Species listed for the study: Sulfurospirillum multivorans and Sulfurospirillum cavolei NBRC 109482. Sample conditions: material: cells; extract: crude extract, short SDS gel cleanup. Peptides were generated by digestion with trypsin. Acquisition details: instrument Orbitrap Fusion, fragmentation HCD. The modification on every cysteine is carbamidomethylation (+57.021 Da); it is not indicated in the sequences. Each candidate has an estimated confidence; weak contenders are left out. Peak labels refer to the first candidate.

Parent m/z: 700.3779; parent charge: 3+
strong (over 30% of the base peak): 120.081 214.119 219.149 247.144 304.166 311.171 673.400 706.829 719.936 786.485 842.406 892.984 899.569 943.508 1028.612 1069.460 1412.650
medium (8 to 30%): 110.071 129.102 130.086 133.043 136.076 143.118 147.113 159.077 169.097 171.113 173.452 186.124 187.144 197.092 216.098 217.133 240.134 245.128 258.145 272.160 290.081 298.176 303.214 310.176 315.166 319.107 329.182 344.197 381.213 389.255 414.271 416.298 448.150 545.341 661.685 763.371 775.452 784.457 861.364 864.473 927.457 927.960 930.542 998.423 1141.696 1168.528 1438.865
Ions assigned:
147.113 → y1
303.214 → y2
416.298 → y3
545.341 → y4
673.400 → y5
786.485 → y6
899.569 → y7
1028.612 → y8
1141.696 → y9
1438.865 → y12
719.936 → y12 2+
784.457 → y13 2+
864.473 → y14 2+
892.984 → y15 2+
943.508 → y16 2+
214.119 → b2
315.166 → b3
129.102 → y1-H2O
130.086 → y1-NH3
775.452 → y13-H2O 2+
197.092 → b2-NH3
186.124 → a2
298.176 → int. PSL
319.107 → int. TGC
448.150 → int. TGCE
133.043 → imm C(cam)
Possible identities:
- VNTGCEPSLIEIIQEIRK 99%
Modified residues: only the fixed ones; Mass error: +1.3 ppm; Bond coverage: 14 of 17; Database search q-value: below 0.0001; Protein: Arginine decarboxylase (speA, A0AA86AM01); Observed mass: 2098.112 Da; Order not shown by the fragments: V1-N2, P7-L9
Probable second peptide in the scan: VFGISALPFVAHSYDDAYK/3 at m/z 700.69, with b2 247.144, b3 304.166, y2 310.176, y3 381.213, y7 861.364, y8 998.423, y9 1069.460, y10 1168.528, y12 1412.650